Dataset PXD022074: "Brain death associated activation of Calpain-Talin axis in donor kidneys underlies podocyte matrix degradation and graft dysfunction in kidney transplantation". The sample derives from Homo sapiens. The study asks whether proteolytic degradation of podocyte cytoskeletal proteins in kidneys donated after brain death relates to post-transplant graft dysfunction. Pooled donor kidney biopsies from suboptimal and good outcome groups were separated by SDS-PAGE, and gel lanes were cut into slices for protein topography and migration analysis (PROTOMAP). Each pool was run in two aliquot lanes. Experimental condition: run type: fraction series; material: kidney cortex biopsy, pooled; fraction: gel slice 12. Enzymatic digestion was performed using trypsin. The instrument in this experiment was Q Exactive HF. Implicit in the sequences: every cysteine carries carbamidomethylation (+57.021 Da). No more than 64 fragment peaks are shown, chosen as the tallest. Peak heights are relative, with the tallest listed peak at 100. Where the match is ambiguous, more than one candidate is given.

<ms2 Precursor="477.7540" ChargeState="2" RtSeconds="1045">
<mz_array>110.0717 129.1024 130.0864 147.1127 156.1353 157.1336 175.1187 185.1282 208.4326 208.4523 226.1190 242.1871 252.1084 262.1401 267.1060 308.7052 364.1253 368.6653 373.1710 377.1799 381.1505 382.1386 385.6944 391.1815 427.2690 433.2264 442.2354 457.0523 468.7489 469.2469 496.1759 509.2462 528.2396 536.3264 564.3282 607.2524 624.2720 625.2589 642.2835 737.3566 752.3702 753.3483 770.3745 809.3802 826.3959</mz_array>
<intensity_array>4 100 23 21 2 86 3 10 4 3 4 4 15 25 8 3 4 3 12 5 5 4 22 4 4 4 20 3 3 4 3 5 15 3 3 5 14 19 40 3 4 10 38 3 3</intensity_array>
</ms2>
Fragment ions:
129.10	y1-H2O
157.13	a2
642.28	y5
770.37	y6
262.14	y2
130.09	y1-NH3
385.69	y6^2+
147.11	y1
442.24	y7^2+
625.26	y5-NH3
528.24	y4
252.11	internal NH
624.27	y5-H2O
373.17	y3-H2O
753.35	y6-NH3
185.13	b2
267.11	internal HE
381.15	internal NHE
509.25	internal KNHE
377.18	y6-NH3^2+
110.07	imm H
427.27	b4
382.14	internal HED
469.25	precursor-NH3^2+
364.13	internal HED-H2O
242.19	internal LK
391.18	y3
752.37	y6-H2O
433.23	y7-H2O^2+
536.33	a5
564.33	b5
468.75	precursor-H2O^2+
496.18	internal NHED
ID: ALKNHEDK
Reliability: firm
Other contenders: nothing close
Chemical formula: C40H67N13O14
Precursor mass error: +0.4 ppm
Bonds covered: 7 of 7
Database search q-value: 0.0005
Neutral mass: 953.493 Da
Order not fixed by the main ion series: none